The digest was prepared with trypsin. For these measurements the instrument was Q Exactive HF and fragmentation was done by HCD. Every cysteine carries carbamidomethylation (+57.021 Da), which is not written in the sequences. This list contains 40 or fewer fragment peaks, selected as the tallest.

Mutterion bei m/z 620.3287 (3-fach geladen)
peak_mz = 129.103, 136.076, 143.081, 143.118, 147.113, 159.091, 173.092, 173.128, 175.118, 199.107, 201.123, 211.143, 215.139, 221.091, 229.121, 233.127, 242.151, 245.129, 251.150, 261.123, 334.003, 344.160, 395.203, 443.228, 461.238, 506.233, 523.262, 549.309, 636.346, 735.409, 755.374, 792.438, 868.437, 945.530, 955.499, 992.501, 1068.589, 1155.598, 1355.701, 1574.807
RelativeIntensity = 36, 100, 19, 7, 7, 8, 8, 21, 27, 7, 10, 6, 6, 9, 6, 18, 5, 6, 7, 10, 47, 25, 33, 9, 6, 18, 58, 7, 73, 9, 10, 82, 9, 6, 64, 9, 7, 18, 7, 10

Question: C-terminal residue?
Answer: R, that is, arginine.

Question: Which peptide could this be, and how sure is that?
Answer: AATPYTVSIYGVIQGYR [almost certain]

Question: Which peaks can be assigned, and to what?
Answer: 175.12 [y1 +R], 395.20 [y3 +GY], 523.26 [y4 +Q], 636.35 [y5 +I], 735.41 [y6 +V], 792.44 [y7 +G], 955.50 [y8 +Y], 1068.59 [y9 +I], 143.08 [b2 +AA], 506.23 [y4-NH3], 173.09 [internal AT], 173.13 [internal TV-CO], 199.11 [internal TP], 201.12 [internal TV], 221.09 [internal YG], 233.13 [internal PY-CO], 242.15 [internal IQ], 261.12 [internal PY], 461.24 [internal PYTV], 136.08 [Y immonium]

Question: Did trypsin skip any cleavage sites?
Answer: Count: 0.